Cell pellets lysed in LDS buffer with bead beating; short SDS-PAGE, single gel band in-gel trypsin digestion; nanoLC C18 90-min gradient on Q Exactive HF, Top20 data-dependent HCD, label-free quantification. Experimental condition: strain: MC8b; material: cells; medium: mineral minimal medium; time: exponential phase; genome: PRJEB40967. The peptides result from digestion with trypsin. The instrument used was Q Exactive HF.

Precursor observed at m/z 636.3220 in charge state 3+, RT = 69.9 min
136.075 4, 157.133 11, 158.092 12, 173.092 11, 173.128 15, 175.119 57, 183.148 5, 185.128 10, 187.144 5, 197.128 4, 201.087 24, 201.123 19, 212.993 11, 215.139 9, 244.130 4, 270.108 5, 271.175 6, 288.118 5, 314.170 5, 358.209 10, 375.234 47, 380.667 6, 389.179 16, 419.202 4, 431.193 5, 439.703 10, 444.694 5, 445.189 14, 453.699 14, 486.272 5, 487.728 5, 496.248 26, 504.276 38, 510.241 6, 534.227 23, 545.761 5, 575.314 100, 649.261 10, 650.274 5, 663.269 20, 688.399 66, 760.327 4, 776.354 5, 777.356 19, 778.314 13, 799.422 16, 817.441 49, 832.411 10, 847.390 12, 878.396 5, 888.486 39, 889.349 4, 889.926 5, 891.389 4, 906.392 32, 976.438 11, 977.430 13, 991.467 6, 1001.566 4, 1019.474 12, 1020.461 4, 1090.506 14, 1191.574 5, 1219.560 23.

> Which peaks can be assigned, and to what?
ion	m/z
y1	175.119
y3	375.234
y4	504.276
y5	575.314
y6	688.399
y7	817.441
y8	888.486
y9	1001.566
y14²⁺	832.411
y15²⁺	889.926
b2	244.130
b6	777.356
b6²⁺	389.179
b7	906.392
b7²⁺	453.699
b8	1019.474
b8²⁺	510.241
b9	1090.506
b9²⁺	545.761
b10	1219.560
y1-NH3	158.092
y2-NH3	271.175
y3-NH3	358.209
y4-H2O	486.272
y7-H2O	799.422
b6-NH3	760.327
b6-NH3²⁺	380.667
b7-H2O²⁺	444.694
b7-NH3²⁺	445.189
a7	878.396
int. LA-CO	157.133
int. AE-CO	173.092
int. SI-CO	173.128
int. LA	185.128
int. AE	201.087
int. SI	201.123
int. AES-H2O	270.108
int. AES	288.118
int. ELA	314.170
int. DFR	419.202
int. DFRD	534.227

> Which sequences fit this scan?
1) KDFRDDELAELAESIR - confident

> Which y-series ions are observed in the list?
y1, y3, y4, y5, y6, y7, y8, y9, y14 and y15.

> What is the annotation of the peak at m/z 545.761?
The signal at m/z 545.761 is annotated b9²⁺: the first 9 residues (KDFRDDELA), charge 2+.

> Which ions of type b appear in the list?
b2, b6, b7, b8, b9 and b10.

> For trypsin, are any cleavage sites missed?
Missed cleavages: 2; C-terminal to K1 and R4.